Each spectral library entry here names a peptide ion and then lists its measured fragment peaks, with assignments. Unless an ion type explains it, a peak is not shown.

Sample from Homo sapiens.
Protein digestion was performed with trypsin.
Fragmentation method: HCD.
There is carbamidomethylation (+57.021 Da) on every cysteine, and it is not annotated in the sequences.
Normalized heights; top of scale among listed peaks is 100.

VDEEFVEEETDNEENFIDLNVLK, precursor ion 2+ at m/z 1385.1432
120.082;17 "immonium F",
129.104;8 "y1-H2O",
147.114;7 "y1",
187.108;8 "a2",
215.104;23 "b2",
245.077;15 "DE internal",
259.093;18 "EE internal",
260.197;41 "y2",
344.147;19 "b3",
359.267;14 "y3",
374.121;48 "DEE internal",
376.186;13 "EFV internal",
406.161;12 "EEF internal",
442.232;17 "DLNV internal",
473.193;41 "b4",
473.310;53 "y4",
505.234;13 "EEFV internal",
521.191;52 "DEEF internal",
586.396;65 "y5",
592.264;23 "a5",
602.248;17 "b5-H2O",
620.259;100 "b5",
701.419;98 "y6",
719.338;37 "b6",
814.505;25 "y7",
961.583;15 "y8",
1204.657;15 "y10",
1663.831;18 "y14",
1664.828;25 "y14 isotope"
Posterior probability: 99%